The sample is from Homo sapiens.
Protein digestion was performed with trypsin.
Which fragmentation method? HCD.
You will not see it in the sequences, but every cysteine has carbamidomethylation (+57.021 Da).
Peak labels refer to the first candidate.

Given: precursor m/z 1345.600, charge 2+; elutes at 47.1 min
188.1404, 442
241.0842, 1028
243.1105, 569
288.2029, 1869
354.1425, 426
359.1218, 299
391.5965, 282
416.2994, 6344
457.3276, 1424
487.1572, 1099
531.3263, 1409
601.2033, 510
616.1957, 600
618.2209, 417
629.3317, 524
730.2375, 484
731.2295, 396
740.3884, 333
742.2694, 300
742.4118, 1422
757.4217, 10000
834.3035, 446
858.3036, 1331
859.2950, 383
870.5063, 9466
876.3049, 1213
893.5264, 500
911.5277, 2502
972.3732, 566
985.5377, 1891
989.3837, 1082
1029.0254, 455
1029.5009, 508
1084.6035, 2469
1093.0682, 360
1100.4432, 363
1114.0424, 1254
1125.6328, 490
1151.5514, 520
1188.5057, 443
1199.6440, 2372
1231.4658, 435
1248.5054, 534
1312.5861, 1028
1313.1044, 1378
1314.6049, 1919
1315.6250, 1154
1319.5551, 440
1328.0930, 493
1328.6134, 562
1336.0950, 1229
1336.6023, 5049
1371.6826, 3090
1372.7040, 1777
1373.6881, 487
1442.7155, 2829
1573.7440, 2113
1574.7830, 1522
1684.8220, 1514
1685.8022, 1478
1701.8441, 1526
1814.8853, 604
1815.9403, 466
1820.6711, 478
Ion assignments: 416.2994 y3, 531.3263 y4, 757.4217 y6, 870.5063 y7, 985.5377 y8, 1084.6035 y9, 1199.6440 y10, 1371.6826 y12, 1442.7155 y13, 1573.7440 y14, 1701.8441 y15, 1814.8853 y16, 876.3049 b7, 989.3837 b8, 1248.5054 b10, 1820.6711 b16, 740.3884 y6-NH3, 241.0842 b2-H2O, 487.1572 b4-H2O, 616.1957 b5-H2O, 730.2375 b6-H2O, 731.2295 b6-NH3, 858.3036 b7-H2O, 972.3732 b8-NH3, 1231.4658 b10-NH3, 1336.6023 precursor-H2O^2, 243.1105 int. NQ, 359.1218 int. DEN
Top candidate: (ac)-SEMDENQIQMAGDDVDLPEDLRK
Estimated confidence: 99%
Other candidates: -
PTMs: acetylation on the N-terminus; Share of listed intensity explained: 66%